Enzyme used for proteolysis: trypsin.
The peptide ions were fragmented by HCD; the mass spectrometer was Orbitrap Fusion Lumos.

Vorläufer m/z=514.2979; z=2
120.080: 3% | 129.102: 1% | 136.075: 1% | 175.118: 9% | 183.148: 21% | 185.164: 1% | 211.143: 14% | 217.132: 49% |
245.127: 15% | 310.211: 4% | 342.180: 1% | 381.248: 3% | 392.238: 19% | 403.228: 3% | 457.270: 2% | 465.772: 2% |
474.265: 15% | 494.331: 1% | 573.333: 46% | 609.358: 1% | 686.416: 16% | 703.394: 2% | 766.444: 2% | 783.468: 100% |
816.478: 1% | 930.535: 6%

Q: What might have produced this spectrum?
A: PFPIVALDR
Reliability: near certain, 99%
Other candidates: none close

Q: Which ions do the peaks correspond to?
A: 120.08 is imm. F, 175.12 is y1, 183.15 is int PI-CO, 211.14 is int PI, 217.13 is a2, 245.13 is b2, 310.21 is int PIV, 342.18 is b3, 381.25 is int PIVA, 392.24 is y7²⁺, 403.23 is y3, 465.77 is y8²⁺, 474.27 is y4, 494.33 is int PIVAL, 573.33 is y5, 609.36 is int PIVALD, 686.42 is y6, 766.44 is y7-NH3, 783.47 is y7, 930.54 is y8

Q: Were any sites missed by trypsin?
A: The peptide contains none.

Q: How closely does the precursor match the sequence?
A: Theory gives m/z 514.3004; the error is then -4.8 ppm.

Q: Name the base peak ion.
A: The ion y7 accounts for m/z 783.468: the last 7 residues (PIVALDR), charge 1+.